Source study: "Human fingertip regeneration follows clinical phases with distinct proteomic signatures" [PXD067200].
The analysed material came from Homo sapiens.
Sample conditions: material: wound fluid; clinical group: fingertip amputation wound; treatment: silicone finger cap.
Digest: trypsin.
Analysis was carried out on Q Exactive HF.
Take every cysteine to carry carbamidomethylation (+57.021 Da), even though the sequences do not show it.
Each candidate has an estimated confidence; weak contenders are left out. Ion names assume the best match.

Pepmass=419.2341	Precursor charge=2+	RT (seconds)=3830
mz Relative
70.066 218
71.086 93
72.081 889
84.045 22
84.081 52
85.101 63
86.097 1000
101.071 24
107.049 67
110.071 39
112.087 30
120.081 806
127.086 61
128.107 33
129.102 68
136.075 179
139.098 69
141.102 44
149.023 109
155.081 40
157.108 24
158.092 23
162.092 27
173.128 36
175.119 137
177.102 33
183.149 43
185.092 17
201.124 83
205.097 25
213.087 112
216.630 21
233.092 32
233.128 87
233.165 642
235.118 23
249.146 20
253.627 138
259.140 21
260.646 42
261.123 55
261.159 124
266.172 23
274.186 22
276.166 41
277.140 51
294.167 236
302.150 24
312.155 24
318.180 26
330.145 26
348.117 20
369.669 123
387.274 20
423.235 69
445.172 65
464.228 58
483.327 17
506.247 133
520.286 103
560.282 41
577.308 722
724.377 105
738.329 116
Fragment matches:
70.066: P immonium
86.097: L/I immonium
112.087: R-NH3 immonium
120.081: F immonium
127.086: int(GP-CO)
155.081: int(GP)
157.108: y1-H2O
158.092: y1-NH3
175.119: y1
177.102: int(FG-CO)
205.097: int(FG)
233.165: a2
259.140: y2-NH3
260.646: y4²⁺
261.159: b2
276.166: y2
302.150: int(FGP)
318.180: b3
423.235: y3
520.286: y4
560.282: y5-NH3
577.308: y5
724.377: y6
Top hit: LFGPFTR (confident)
Chemical formula: C41H60N10O9 | Theoretical neutral mass: 836.4545 Da | Mass error: -1.0 ppm | Cleavages seen: 6 of 6 | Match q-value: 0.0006 | Protein: Cytochrome b-245 light chain (CYBA, P13498) | Location: 79-85 | Protein's organism: Homo sapiens | Order not shown by the fragments: none